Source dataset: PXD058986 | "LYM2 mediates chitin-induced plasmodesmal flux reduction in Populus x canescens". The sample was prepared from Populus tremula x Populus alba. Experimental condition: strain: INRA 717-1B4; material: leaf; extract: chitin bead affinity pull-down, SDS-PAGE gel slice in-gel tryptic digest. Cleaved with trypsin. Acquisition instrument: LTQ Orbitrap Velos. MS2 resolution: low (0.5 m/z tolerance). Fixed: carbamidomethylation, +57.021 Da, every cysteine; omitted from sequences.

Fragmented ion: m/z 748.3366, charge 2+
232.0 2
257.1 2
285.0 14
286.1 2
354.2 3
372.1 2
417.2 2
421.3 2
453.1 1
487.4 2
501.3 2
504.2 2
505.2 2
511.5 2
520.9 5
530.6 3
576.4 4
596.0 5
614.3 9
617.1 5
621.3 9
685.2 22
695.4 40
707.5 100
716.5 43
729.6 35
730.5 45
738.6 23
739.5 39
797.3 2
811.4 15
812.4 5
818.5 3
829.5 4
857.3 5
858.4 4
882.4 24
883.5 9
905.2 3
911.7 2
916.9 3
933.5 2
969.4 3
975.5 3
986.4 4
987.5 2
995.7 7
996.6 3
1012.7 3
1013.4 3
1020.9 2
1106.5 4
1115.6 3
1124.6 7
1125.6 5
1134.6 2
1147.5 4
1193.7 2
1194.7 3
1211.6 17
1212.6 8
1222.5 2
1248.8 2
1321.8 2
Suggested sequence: FHSEIAGDM(+15.99)AM(+15.99)VR, 99%
Mods: oxidation on M9 and oxidation on M11 | Molecular formula: C62H98N18O21S2 | Monoisotopic mass: 1494.6595 Da | Error: -0.6 ppm | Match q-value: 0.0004 | Precursor neutral mass: 1494.659 Da | Order not fixed by the main ion series: F1-H2, G7-D8, M9-A10, V12-R13
Peak annotations: 739.5 precursor-H2O²⁺, 882.4 y8, 685.2 b6, 1211.6 y11, 811.4 y7, 285.0 b2, 614.3 b5, 883.5 y8+i, 621.3 y5-H2O, 1212.6 y11+i, 1124.6 y10, 857.3 b8, 1125.6 y10+i, 812.4 y7+i, 986.4 b9-H2O, 829.5 a8, 858.4 b8+i, 1106.5 y10-H2O, 354.2 b3-H2O, 987.5 b9-H2O+i, 501.3 b4, 1193.7 y11-H2O, 1222.5 b11, 421.3 y3